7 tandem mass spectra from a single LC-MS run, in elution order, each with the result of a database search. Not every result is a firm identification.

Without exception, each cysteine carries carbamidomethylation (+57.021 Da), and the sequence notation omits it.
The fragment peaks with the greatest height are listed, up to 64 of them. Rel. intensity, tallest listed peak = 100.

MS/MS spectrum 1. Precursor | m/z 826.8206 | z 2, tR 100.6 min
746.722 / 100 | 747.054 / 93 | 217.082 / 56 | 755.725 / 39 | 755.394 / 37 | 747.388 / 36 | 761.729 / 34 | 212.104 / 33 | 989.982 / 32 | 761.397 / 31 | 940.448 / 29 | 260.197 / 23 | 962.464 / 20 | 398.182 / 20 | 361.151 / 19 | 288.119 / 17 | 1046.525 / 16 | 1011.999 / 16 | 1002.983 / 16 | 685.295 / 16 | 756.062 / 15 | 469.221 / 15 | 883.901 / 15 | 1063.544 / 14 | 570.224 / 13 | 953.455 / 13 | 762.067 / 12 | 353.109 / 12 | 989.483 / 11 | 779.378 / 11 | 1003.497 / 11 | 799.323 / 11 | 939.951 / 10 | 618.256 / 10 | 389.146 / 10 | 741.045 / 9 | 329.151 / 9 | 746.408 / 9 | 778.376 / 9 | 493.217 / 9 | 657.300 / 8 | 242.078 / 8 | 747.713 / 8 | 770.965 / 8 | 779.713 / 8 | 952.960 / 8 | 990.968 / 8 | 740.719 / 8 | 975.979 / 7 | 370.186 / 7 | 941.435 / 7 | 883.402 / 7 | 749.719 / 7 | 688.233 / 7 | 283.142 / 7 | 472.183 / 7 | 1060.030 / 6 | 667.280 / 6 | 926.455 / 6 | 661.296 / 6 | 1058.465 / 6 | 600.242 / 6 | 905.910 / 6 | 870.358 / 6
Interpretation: SEAPNWATQDS(ph)GFY
Est. probability: 70%
Other possibilities: SEAPNWAT(ph)QDSGFY (prob. 20%)
Annotated peaks under the best match:
746.722 / 100 "unassigned" | 747.054 / 93 "unassigned" | 217.082 / 56 "b2" | 755.725 / 39 "unassigned" | 755.394 / 37 "unassigned" | 747.388 / 36 "unassigned" | 761.729 / 34 "unassigned" | 212.104 / 33 "unassigned" | 989.982 / 32 "unassigned" | 761.397 / 31 "unassigned" | 940.448 / 29 "unassigned" | 260.197 / 23 "unassigned" | 962.464 / 20 "unassigned" | 398.182 / 20 "unassigned" | 361.151 / 19 "unassigned" | 288.119 / 17 "b3" | 1046.525 / 16 "unassigned" | 1011.999 / 16 "unassigned" | 1002.983 / 16 "unassigned" | 685.295 / 16 "b6" | 756.062 / 15 "unassigned" | 469.221 / 15 "unassigned" | 883.901 / 15 "unassigned" | 1063.544 / 14 "unassigned" | 570.224 / 13 "y5-H3PO4" | 953.455 / 13 "unassigned" | 762.067 / 12 "unassigned" | 353.109 / 12 "unassigned" | 989.483 / 11 "unassigned" | 779.378 / 11 "unassigned" | 1003.497 / 11 "unassigned" | 799.323 / 11 "y7-H3PO4" | 939.951 / 10 "unassigned" | 618.256 / 10 "unassigned" | 389.146 / 10 "unassigned" | 741.045 / 9 "unassigned" | 329.151 / 9 "y2" | 746.408 / 9 "unassigned" | 778.376 / 9 "unassigned" | 493.217 / 9 "unassigned" | 657.300 / 8 "a6" | 242.078 / 8 "unassigned" | 747.713 / 8 "unassigned" | 770.965 / 8 "unassigned" | 779.713 / 8 "unassigned" | 952.960 / 8 "unassigned" | 990.968 / 8 "unassigned" | 740.719 / 8 "unassigned" | 975.979 / 7 "unassigned" | 370.186 / 7 "unassigned" | 941.435 / 7 "unassigned" | 883.402 / 7 "unassigned" | 749.719 / 7 "unassigned" | 688.233 / 7 "unassigned" | 283.142 / 7 "unassigned" | 472.183 / 7 "unassigned" | 1060.030 / 6 "unassigned" | 667.280 / 6 "b6-H2O" | 926.455 / 6 "unassigned" | 661.296 / 6 "unassigned" | 1058.465 / 6 "unassigned" | 600.242 / 6 "unassigned" | 905.910 / 6 "unassigned" | 870.358 / 6 "y8-H3PO4"

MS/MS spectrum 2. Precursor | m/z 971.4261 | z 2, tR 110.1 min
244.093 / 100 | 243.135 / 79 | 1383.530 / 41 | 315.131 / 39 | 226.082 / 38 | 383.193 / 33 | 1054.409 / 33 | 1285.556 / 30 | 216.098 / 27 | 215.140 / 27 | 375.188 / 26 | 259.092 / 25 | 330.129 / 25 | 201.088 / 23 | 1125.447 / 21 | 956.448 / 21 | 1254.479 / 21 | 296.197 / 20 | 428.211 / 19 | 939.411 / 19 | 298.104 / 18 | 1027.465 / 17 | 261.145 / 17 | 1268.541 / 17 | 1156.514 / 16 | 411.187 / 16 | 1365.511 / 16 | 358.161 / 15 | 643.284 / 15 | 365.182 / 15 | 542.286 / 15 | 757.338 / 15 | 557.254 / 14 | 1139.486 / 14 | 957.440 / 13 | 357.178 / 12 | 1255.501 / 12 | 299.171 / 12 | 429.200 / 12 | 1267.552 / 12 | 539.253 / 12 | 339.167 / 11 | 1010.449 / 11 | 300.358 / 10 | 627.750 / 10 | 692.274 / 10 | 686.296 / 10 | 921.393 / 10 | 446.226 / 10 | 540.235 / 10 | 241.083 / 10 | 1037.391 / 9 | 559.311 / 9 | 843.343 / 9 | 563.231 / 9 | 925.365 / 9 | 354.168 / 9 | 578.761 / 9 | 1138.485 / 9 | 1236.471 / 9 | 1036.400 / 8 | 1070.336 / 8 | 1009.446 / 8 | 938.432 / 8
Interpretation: ITVNGDS(ph)SAEAEELANEI
Est. probability: 40%
Other possibilities: ITVNGDSS(ph)AEAEELANEI (prob. 35%); IT(ph)VNGDSSAEAEELANEI (prob. 25%)
Annotated peaks under the best match:
244.093 / 100 "int(NE)" | 243.135 / 79 "y2-H2O" | 1383.530 / 41 "b13" | 315.131 / 39 "int(ANE)" | 226.082 / 38 "int(NE-H2O)" | 383.193 / 33 "unassigned" | 1054.409 / 33 "b10" | 1285.556 / 30 "b13-H3PO4" | 216.098 / 27 "int(NE-CO)" | 215.140 / 27 "b2" | 375.188 / 26 "y3" | 259.092 / 25 "int(EE)" | 330.129 / 25 "int(EAE)" | 201.088 / 23 "int(AE)" | 1125.447 / 21 "b11" | 956.448 / 21 "unassigned" | 1254.479 / 21 "b12" | 296.197 / 20 "b3-H2O" | 428.211 / 19 "y4-H2O" | 939.411 / 19 "unassigned" | 298.104 / 18 "unassigned" | 1027.465 / 17 "b11-H3PO4" | 261.145 / 17 "y2" | 1268.541 / 17 "unassigned" | 1156.514 / 16 "b12-H3PO4" | 411.187 / 16 "unassigned" | 1365.511 / 16 "b13-H2O" | 358.161 / 15 "y3-NH3" | 643.284 / 15 "unassigned" | 365.182 / 15 "unassigned" | 542.286 / 15 "y5-NH3" | 757.338 / 15 "unassigned" | 557.254 / 14 "unassigned" | 1139.486 / 14 "unassigned" | 957.440 / 13 "unassigned" | 357.178 / 12 "y3-H2O" | 1255.501 / 12 "unassigned" | 299.171 / 12 "int(LAN)" | 429.200 / 12 "y4-NH3" | 1267.552 / 12 "unassigned" | 539.253 / 12 "unassigned" | 339.167 / 11 "unassigned" | 1010.449 / 11 "unassigned" | 300.358 / 10 "unassigned" | 627.750 / 10 "unassigned" | 692.274 / 10 "unassigned" | 686.296 / 10 "unassigned" | 921.393 / 10 "unassigned" | 446.226 / 10 "y4" | 540.235 / 10 "unassigned" | 241.083 / 10 "int(EE-H2O)" | 1037.391 / 9 "b10-NH3" | 559.311 / 9 "y5" | 843.343 / 9 "unassigned" | 563.231 / 9 "unassigned" | 925.365 / 9 "b9" | 354.168 / 9 "unassigned" | 578.761 / 9 "unassigned" | 1138.485 / 9 "unassigned" | 1236.471 / 9 "b12-H2O" | 1036.400 / 8 "b10-H2O" | 1070.336 / 8 "unassigned" | 1009.446 / 8 "unassigned" | 938.432 / 8 "unassigned"

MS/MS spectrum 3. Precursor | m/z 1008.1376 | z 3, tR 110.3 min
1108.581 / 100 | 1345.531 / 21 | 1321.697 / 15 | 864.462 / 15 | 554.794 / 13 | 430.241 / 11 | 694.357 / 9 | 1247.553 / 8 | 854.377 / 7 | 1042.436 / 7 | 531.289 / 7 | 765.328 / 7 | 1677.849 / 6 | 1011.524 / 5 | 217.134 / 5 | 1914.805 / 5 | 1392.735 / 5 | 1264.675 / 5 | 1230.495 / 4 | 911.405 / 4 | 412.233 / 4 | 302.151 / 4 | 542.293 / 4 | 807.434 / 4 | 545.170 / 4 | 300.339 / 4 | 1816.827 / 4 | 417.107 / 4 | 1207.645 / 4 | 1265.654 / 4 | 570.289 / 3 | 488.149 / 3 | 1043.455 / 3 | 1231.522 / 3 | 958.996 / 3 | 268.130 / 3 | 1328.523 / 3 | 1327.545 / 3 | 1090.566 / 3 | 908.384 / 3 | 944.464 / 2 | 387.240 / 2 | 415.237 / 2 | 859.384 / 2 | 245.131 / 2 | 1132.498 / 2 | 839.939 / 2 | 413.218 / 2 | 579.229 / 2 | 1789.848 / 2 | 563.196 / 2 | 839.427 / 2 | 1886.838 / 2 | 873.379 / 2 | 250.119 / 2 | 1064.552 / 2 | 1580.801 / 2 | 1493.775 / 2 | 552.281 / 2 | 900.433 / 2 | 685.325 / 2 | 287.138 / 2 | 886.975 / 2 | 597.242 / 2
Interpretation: SRS(ph)VSSVAGMGMDPSTAGGVPFGLYTPASR
Est. probability: 80%
Other possibilities: S(ph)RSVSSVAGMGMDPSTAGGVPFGLYTPASR (prob. 10%); SRSVS(ph)SVAGMGMDPSTAGGVPFGLYTPASR (prob. 10%)
Annotated peaks under the best match:
1108.581 / 100 "y10" | 1345.531 / 21 "b13" | 1321.697 / 15 "y13" | 864.462 / 15 "y8" | 554.794 / 13 "y10++" | 430.241 / 11 "y4" | 694.357 / 9 "y6" | 1247.553 / 8 "b13-H3PO4" | 854.377 / 7 "b8" | 1042.436 / 7 "b10" | 531.289 / 7 "y5" | 765.328 / 7 "b7-H2O" | 1677.849 / 6 "y17" | 1011.524 / 5 "y9" | 217.134 / 5 "int(PF-CO)" | 1914.805 / 5 "b20" | 1392.735 / 5 "y14" | 1264.675 / 5 "y12" | 1230.495 / 4 "b12" | 911.405 / 4 "b9" | 412.233 / 4 "b4-H3PO4" | 302.151 / 4 "int(PFG)" | 542.293 / 4 "unassigned" | 807.434 / 4 "y7" | 545.170 / 4 "unassigned" | 300.339 / 4 "unassigned" | 1816.827 / 4 "b20-H3PO4" | 417.107 / 4 "unassigned" | 1207.645 / 4 "y11" | 1265.654 / 4 "unassigned" | 570.289 / 3 "unassigned" | 488.149 / 3 "unassigned" | 1043.455 / 3 "unassigned" | 1231.522 / 3 "unassigned" | 958.996 / 3 "unassigned" | 268.130 / 3 "unassigned" | 1328.523 / 3 "b13-NH3" | 1327.545 / 3 "unassigned" | 1090.566 / 3 "y10-H2O" | 908.384 / 3 "b19++" | 944.464 / 2 "b10-H3PO4" | 387.240 / 2 "unassigned" | 415.237 / 2 "int(PFGL)" | 859.384 / 2 "b19-H3PO4++" | 245.131 / 2 "int(PF)" | 1132.498 / 2 "unassigned" | 839.939 / 2 "unassigned" | 413.218 / 2 "y4-NH3" | 579.229 / 2 "b5-H2O" | 1789.848 / 2 "unassigned" | 563.196 / 2 "unassigned" | 839.427 / 2 "y17++" | 1886.838 / 2 "unassigned" | 873.379 / 2 "unassigned" | 250.119 / 2 "unassigned" | 1064.552 / 2 "unassigned" | 1580.801 / 2 "y16" | 1493.775 / 2 "y15" | 552.281 / 2 "unassigned" | 900.433 / 2 "unassigned" | 685.325 / 2 "unassigned" | 287.138 / 2 "int(TAGG)" | 886.975 / 2 "unassigned" | 597.242 / 2 "b5"

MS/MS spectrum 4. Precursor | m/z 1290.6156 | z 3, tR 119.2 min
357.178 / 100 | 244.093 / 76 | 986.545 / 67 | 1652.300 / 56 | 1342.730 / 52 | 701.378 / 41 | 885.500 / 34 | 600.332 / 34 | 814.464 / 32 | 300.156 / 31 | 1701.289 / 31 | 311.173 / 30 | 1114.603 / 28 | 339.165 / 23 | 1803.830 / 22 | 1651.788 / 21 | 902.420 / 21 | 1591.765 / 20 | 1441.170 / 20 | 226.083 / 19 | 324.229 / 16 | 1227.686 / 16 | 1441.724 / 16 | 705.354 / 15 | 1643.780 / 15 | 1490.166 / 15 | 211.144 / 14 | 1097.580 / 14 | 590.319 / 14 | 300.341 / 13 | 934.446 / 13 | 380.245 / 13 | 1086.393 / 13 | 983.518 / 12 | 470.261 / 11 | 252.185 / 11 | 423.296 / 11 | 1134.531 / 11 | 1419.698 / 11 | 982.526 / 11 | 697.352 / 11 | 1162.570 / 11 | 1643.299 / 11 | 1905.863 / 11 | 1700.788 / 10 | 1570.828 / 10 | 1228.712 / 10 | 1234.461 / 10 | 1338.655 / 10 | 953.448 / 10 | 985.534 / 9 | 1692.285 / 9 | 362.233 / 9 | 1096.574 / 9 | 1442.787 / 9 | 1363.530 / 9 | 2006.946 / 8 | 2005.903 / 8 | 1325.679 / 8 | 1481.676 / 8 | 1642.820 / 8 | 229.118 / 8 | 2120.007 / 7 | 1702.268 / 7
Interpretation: ENIIPLLVTS(ph)NSDQFLTTPDGDEKDITQDNSELK
Est. probability: 30%
Other possibilities: ENIIPLLVT(ph)SNSDQFLTTPDGDEKDITQDNSELK (prob. 20%); ENIIPLLVTSNS(ph)DQFLTTPDGDEKDITQDNSELK (prob. 20%); ENIIPLLVTSNSDQFLTT(ph)PDGDEKDITQDNSELK (prob. 15%); none of these (prob. 15%)
Annotated peaks under the best match:
357.178 / 100 "b3" | 244.093 / 76 "b2" | 986.545 / 67 "unassigned" | 1652.300 / 56 "y30-H3PO4++ iso1" | 1342.730 / 52 "unassigned" | 701.378 / 41 "unassigned" | 885.500 / 34 "unassigned" | 600.332 / 34 "unassigned" | 814.464 / 32 "unassigned" | 300.156 / 31 "int(TTP)" | 1701.289 / 31 "y30++ iso1" | 311.173 / 30 "unassigned" | 1114.603 / 28 "unassigned" | 339.165 / 23 "b3-H2O" | 1803.830 / 22 "y16" | 1651.788 / 21 "y30-H3PO4++" | 902.420 / 21 "y16++" | 1591.765 / 20 "y14" | 1441.170 / 20 "unassigned" | 226.083 / 19 "b2-H2O" | 324.229 / 16 "int(IIP)" | 1227.686 / 16 "unassigned" | 1441.724 / 16 "unassigned" | 705.354 / 15 "y6" | 1643.780 / 15 "unassigned" | 1490.166 / 15 "unassigned" | 211.144 / 14 "unassigned" | 1097.580 / 14 "unassigned" | 590.319 / 14 "y5" | 300.341 / 13 "unassigned" | 934.446 / 13 "y8" | 380.245 / 13 "unassigned" | 1086.393 / 13 "unassigned" | 983.518 / 12 "unassigned" | 470.261 / 11 "b4" | 252.185 / 11 "unassigned" | 423.296 / 11 "int(PLLV)" | 1134.531 / 11 "unassigned" | 1419.698 / 11 "y12" | 982.526 / 11 "unassigned" | 697.352 / 11 "unassigned" | 1162.570 / 11 "y10" | 1643.299 / 11 "unassigned" | 1905.863 / 11 "unassigned" | 1700.788 / 10 "y30++" | 1570.828 / 10 "unassigned" | 1228.712 / 10 "unassigned" | 1234.461 / 10 "unassigned" | 1338.655 / 10 "unassigned" | 953.448 / 10 "unassigned" | 985.534 / 9 "unassigned" | 1692.285 / 9 "unassigned" | 362.233 / 9 "unassigned" | 1096.574 / 9 "unassigned" | 1442.787 / 9 "unassigned" | 1363.530 / 9 "unassigned" | 2006.946 / 8 "unassigned" | 2005.903 / 8 "y18" | 1325.679 / 8 "unassigned" | 1481.676 / 8 "unassigned" | 1642.820 / 8 "unassigned" | 229.118 / 8 "unassigned" | 2120.007 / 7 "unassigned" | 1702.268 / 7 "unassigned"

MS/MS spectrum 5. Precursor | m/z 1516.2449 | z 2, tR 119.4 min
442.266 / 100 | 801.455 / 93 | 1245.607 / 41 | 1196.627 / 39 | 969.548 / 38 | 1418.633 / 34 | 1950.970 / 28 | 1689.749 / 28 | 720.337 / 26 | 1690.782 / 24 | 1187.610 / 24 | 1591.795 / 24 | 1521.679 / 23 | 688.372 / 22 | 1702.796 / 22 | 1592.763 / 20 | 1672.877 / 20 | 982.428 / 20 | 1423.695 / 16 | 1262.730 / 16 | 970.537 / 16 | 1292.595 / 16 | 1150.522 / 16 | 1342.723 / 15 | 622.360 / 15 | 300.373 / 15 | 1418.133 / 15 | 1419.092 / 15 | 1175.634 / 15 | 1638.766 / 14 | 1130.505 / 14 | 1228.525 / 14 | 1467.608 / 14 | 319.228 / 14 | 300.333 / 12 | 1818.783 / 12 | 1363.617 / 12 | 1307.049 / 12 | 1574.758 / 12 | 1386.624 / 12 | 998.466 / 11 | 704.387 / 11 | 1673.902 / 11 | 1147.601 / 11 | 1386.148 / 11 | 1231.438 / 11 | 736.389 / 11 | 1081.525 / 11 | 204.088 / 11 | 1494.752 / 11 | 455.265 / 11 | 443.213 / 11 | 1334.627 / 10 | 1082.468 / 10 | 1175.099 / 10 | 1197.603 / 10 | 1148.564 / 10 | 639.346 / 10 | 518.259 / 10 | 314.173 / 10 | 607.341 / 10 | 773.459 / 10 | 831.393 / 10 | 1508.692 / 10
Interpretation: LAEEVPPPPEGLIPAPPVPETT(ph)PT(ph)PPTK
Est. probability: 65%
Other possibilities: LAEEVPPPPEGLIPAPPVPET(ph)TPT(ph)PPTK (prob. 20%)
Annotated peaks under the best match:
442.266 / 100 "y4" | 801.455 / 93 "unassigned" | 1245.607 / 41 "y23++" | 1196.627 / 39 "y23-H3PO4++" | 969.548 / 38 "unassigned" | 1418.633 / 34 "unassigned" | 1950.970 / 28 "unassigned" | 1689.749 / 28 "y15" | 720.337 / 26 "y6" | 1690.782 / 24 "unassigned" | 1187.610 / 24 "unassigned" | 1591.795 / 24 "y15-H3PO4" | 1521.679 / 23 "y13" | 688.372 / 22 "unassigned" | 1702.796 / 22 "unassigned" | 1592.763 / 20 "unassigned" | 1672.877 / 20 "unassigned" | 982.428 / 20 "unassigned" | 1423.695 / 16 "y13-H3PO4" | 1262.730 / 16 "unassigned" | 970.537 / 16 "unassigned" | 1292.595 / 16 "unassigned" | 1150.522 / 16 "unassigned" | 1342.723 / 15 "b13" | 622.360 / 15 "y6-H3PO4" | 300.373 / 15 "unassigned" | 1418.133 / 15 "unassigned" | 1419.092 / 15 "unassigned" | 1175.634 / 15 "unassigned" | 1638.766 / 14 "unassigned" | 1130.505 / 14 "y10-H3PO4" | 1228.525 / 14 "unassigned" | 1467.608 / 14 "unassigned" | 319.228 / 14 "unassigned" | 300.333 / 12 "unassigned" | 1818.783 / 12 "unassigned" | 1363.617 / 12 "unassigned" | 1307.049 / 12 "unassigned" | 1574.758 / 12 "unassigned" | 1386.624 / 12 "unassigned" | 998.466 / 11 "unassigned" | 704.387 / 11 "unassigned" | 1673.902 / 11 "unassigned" | 1147.601 / 11 "unassigned" | 1386.148 / 11 "unassigned" | 1231.438 / 11 "unassigned" | 736.389 / 11 "b7" | 1081.525 / 11 "unassigned" | 204.088 / 11 "unassigned" | 1494.752 / 11 "y14-H3PO4" | 455.265 / 11 "unassigned" | 443.213 / 11 "b4" | 1334.627 / 10 "unassigned" | 1082.468 / 10 "unassigned" | 1175.099 / 10 "unassigned" | 1197.603 / 10 "unassigned" | 1148.564 / 10 "y21++" | 639.346 / 10 "b6" | 518.259 / 10 "int(PPPPE)" | 314.173 / 10 "b3" | 607.341 / 10 "unassigned" | 773.459 / 10 "unassigned" | 831.393 / 10 "unassigned" | 1508.692 / 10 "unassigned"

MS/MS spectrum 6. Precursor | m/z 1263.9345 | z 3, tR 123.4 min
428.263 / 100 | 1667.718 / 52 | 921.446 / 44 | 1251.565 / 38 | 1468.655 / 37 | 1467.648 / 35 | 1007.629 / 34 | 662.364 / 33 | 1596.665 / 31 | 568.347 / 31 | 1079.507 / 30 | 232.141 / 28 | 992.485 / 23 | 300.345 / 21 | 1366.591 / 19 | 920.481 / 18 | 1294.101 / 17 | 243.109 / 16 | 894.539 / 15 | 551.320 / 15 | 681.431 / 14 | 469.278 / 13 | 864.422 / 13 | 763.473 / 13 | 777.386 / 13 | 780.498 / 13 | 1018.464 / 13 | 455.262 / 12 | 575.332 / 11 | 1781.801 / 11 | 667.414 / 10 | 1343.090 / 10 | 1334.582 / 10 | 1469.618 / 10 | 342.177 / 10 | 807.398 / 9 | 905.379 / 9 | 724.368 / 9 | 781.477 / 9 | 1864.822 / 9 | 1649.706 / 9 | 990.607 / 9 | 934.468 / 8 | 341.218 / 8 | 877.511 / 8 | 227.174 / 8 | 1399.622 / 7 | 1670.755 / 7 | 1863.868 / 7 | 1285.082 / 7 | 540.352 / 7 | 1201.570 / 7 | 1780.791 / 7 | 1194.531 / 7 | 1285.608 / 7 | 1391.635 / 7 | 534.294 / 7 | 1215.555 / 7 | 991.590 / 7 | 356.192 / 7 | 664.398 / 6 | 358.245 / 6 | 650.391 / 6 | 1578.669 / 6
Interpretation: LLNQVLVNLPTS(ph)IS(ph)QQTIAETDGDSAGSDSFPVGR
Est. probability: 45%
Other possibilities: LLNQVLVNLPT(ph)S(ph)ISQQTIAETDGDSAGSDSFPVGR (prob. 25%); LLNQVLVNLPT(ph)SIS(ph)QQTIAETDGDSAGSDSFPVGR (prob. 25%)
Annotated peaks under the best match:
428.263 / 100 "y4" | 1667.718 / 52 "y17" | 921.446 / 44 "y9" | 1251.565 / 38 "y13" | 1468.655 / 37 "y15 iso1" | 1467.648 / 35 "y15" | 1007.629 / 34 "b9" | 662.364 / 33 "y6" | 1596.665 / 31 "y16" | 568.347 / 31 "b5" | 1079.507 / 30 "y11" | 232.141 / 28 "y2" | 992.485 / 23 "y10" | 300.345 / 21 "unassigned" | 1366.591 / 19 "y14" | 920.481 / 18 "unassigned" | 1294.101 / 17 "unassigned" | 243.109 / 16 "int(NQ)" | 894.539 / 15 "b8" | 551.320 / 15 "b5-NH3" | 681.431 / 14 "b6" | 469.278 / 13 "b4" | 864.422 / 13 "y8" | 763.473 / 13 "b7-NH3" | 777.386 / 13 "y7" | 780.498 / 13 "b7" | 1018.464 / 13 "unassigned" | 455.262 / 12 "int(LNQV)" | 575.332 / 11 "y5" | 1781.801 / 11 "y18 iso1" | 667.414 / 10 "unassigned" | 1343.090 / 10 "y26-H3PO4++" | 1334.582 / 10 "unassigned" | 1469.618 / 10 "unassigned" | 342.177 / 10 "int(NQV)" | 807.398 / 9 "unassigned" | 905.379 / 9 "unassigned" | 724.368 / 9 "unassigned" | 781.477 / 9 "unassigned" | 1864.822 / 9 "y19-NH3" | 1649.706 / 9 "y17-H2O" | 990.607 / 9 "b9-NH3" | 934.468 / 8 "unassigned" | 341.218 / 8 "b3" | 877.511 / 8 "b8-NH3" | 227.174 / 8 "b2" | 1399.622 / 7 "y27-H3PO4++" | 1670.755 / 7 "unassigned" | 1863.868 / 7 "unassigned" | 1285.082 / 7 "unassigned" | 540.352 / 7 "a5" | 1201.570 / 7 "unassigned" | 1780.791 / 7 "y18" | 1194.531 / 7 "y12" | 1285.608 / 7 "unassigned" | 1391.635 / 7 "unassigned" | 534.294 / 7 "unassigned" | 1215.555 / 7 "unassigned" | 991.590 / 7 "unassigned" | 356.192 / 7 "int(LNQ)" | 664.398 / 6 "b6-NH3" | 358.245 / 6 "unassigned" | 650.391 / 6 "unassigned" | 1578.669 / 6 "y16-H2O"

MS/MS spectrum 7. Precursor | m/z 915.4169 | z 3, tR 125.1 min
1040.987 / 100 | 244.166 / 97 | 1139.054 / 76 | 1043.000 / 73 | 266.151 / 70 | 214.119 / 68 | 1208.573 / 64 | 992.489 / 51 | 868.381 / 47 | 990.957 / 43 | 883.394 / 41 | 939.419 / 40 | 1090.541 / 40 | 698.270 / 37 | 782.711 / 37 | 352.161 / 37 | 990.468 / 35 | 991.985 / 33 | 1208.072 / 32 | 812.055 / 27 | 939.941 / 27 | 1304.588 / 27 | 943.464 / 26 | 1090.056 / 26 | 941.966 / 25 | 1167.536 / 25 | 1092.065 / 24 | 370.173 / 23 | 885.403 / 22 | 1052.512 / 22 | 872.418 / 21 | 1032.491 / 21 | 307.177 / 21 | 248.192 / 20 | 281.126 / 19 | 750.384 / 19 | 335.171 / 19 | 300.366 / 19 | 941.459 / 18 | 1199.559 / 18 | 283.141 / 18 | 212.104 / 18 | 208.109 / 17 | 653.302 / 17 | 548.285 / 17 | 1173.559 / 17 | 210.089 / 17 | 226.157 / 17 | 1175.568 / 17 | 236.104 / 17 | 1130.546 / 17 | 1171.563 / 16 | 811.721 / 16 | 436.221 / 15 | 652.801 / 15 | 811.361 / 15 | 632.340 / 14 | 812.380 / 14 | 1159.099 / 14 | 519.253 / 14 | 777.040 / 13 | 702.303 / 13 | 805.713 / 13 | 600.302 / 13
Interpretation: AAASS(ph)PVTTLTQTMHDLAGLGSET(ph)PK
Est. probability: 70%
Other possibilities: AAASS(ph)PVTTLTQTMHDLAGLGS(ph)ETPK (prob. 25%)
Annotated peaks under the best match:
1040.987 / 100 "y19++" | 244.166 / 97 "y2" | 1139.054 / 76 "y21++" | 1043.000 / 73 "unassigned" | 266.151 / 70 "unassigned" | 214.119 / 68 "b3" | 1208.573 / 64 "b12" | 992.489 / 51 "y19-H3PO4++ iso1" | 868.381 / 47 "y8" | 990.957 / 43 "unassigned" | 883.394 / 41 "y16++" | 939.419 / 40 "y9" | 1090.541 / 40 "unassigned" | 698.270 / 37 "y6" | 782.711 / 37 "unassigned" | 352.161 / 37 "unassigned" | 990.468 / 35 "y18++" | 991.985 / 33 "y19-H3PO4++" | 1208.072 / 32 "unassigned" | 812.055 / 27 "unassigned" | 939.941 / 27 "y17++" | 1304.588 / 27 "y12" | 943.464 / 26 "unassigned" | 1090.056 / 26 "y21-H3PO4++" | 941.966 / 25 "y18-H3PO4++ iso1" | 1167.536 / 25 "y11" | 1092.065 / 24 "unassigned" | 370.173 / 23 "b5-H3PO4" | 885.403 / 22 "unassigned" | 1052.512 / 22 "y10" | 872.418 / 21 "unassigned" | 1032.491 / 21 "y19-NH3++" | 307.177 / 21 "unassigned" | 248.192 / 20 "unassigned" | 281.126 / 19 "unassigned" | 750.384 / 19 "unassigned" | 335.171 / 19 "unassigned" | 300.366 / 19 "unassigned" | 941.459 / 18 "y18-H3PO4++" | 1199.559 / 18 "unassigned" | 283.141 / 18 "b4-H2O" | 212.104 / 18 "unassigned" | 208.109 / 17 "unassigned" | 653.302 / 17 "y12++ iso1" | 548.285 / 17 "unassigned" | 1173.559 / 17 "y22-H3PO4++" | 210.089 / 17 "unassigned" | 226.157 / 17 "y2-H2O" | 1175.568 / 17 "unassigned" | 236.104 / 17 "unassigned" | 1130.546 / 17 "y21-NH3++" | 1171.563 / 16 "unassigned" | 811.721 / 16 "unassigned" | 436.221 / 15 "unassigned" | 652.801 / 15 "y12++" | 811.361 / 15 "y7" | 632.340 / 14 "unassigned" | 812.380 / 14 "unassigned" | 1159.099 / 14 "unassigned" | 519.253 / 14 "unassigned" | 777.040 / 13 "unassigned" | 702.303 / 13 "unassigned" | 805.713 / 13 "unassigned" | 600.302 / 13 "y6-H3PO4"

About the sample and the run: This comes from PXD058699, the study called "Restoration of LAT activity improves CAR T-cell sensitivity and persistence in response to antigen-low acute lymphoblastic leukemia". Origin (species): Homo sapiens. Sample details: strain: Jurkat (CD22BBz CAR clone) co-incubated with NALM6; material: cells; time: 15 min co-incubation; extract: phosphopeptides (TiO2 and Fe-NTA enrichment); fraction: high pH fraction 11. The protease used was trypsin. Fragment spectra were generated by HCD and measured on Q Exactive HF-X.